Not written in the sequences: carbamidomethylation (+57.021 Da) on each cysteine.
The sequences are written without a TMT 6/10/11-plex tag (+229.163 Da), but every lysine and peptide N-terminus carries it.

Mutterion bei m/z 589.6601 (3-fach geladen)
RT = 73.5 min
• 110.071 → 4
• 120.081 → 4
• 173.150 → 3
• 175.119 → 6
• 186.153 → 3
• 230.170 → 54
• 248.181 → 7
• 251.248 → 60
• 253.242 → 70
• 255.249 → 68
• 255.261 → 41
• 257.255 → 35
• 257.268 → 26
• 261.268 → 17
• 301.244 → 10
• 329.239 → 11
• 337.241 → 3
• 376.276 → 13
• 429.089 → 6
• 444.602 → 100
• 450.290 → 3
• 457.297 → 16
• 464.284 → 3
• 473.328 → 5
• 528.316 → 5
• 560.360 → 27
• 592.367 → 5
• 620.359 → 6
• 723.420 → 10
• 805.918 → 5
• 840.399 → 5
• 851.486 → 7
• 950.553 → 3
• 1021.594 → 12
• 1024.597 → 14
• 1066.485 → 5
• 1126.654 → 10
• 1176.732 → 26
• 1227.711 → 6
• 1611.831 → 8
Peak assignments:
| m/z | ion |
|---|---|
| 120.081 | imm. F |
| 175.119 | y1 |
| 230.170 | intact tag |
| 464.284 | b4²⁺ |
| 528.316 | b6²⁺ |
| 840.399 | y8 |
| 1066.485 | y10 |
| 1126.654 | b7 |
| 1227.711 | b8 |
Call: KNPEAGATFMSR
How sure: 90%
Monoisotopic mass: 1765.9551 Da
Error: +1.9 ppm
Share of listed intensity explained: 14%
Protein match: Canalicular multispecific organic anion transporter 1-like (A0A3Q2CA09)
Position in protein: 208-219
Species: Cyprinodon variegatus
Precursor neutral mass: 1765.958 Da
Order not shown by the fragments: K1-N2, P3-E4, A5-G6, F9-S11

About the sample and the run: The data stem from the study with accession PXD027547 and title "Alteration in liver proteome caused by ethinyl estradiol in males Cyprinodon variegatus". Species sampled: Cyprinodon variegatus. Proteins were proteolysed with trypsin. Instrument of acquisition: LTQ Orbitrap Elite.